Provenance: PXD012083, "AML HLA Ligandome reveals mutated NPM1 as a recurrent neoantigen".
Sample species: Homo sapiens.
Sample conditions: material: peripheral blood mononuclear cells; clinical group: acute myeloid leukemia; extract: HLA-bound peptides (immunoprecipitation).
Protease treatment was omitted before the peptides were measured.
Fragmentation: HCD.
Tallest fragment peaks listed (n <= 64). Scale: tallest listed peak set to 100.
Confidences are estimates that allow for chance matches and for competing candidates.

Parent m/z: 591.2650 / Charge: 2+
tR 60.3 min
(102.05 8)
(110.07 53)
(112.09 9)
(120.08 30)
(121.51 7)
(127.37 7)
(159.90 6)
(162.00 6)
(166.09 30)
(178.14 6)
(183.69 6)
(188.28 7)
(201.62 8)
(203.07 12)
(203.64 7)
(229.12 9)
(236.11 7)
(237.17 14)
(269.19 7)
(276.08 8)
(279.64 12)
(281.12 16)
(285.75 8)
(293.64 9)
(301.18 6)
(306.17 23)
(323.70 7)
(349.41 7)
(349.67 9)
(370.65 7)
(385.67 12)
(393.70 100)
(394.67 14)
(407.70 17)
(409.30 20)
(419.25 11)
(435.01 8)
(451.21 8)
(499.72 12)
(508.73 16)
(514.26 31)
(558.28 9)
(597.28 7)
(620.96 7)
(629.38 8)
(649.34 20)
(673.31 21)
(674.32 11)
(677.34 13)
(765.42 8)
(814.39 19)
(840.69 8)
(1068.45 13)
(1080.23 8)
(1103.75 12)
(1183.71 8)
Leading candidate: LDERYHSDF, probability 0.99
Chemical formula: C52H72N14O18
Theoretical neutral mass: 1180.5149 Da
Precursor error: +0.5 ppm
Matched intensity: 39%
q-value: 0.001
Protein: Scaffold attachment factor B1 (SAFB, Q15424)
Location: 732-740
Protein's organism: Homo sapiens
Neutral mass: 1180.515 Da
Marked peaks:
ion	m/z
immonium E	102.05
immonium H	110.07
immonium R-NH3	112.09
immonium F	120.08
y1	166.09
b2	229.12
y2	281.12
b6²⁺	407.70
b7²⁺	451.21
b8-H2O²⁺	499.72
b8²⁺	508.73
b4	514.26
a5	649.34
b5	677.34
b6	814.39
y8	1068.45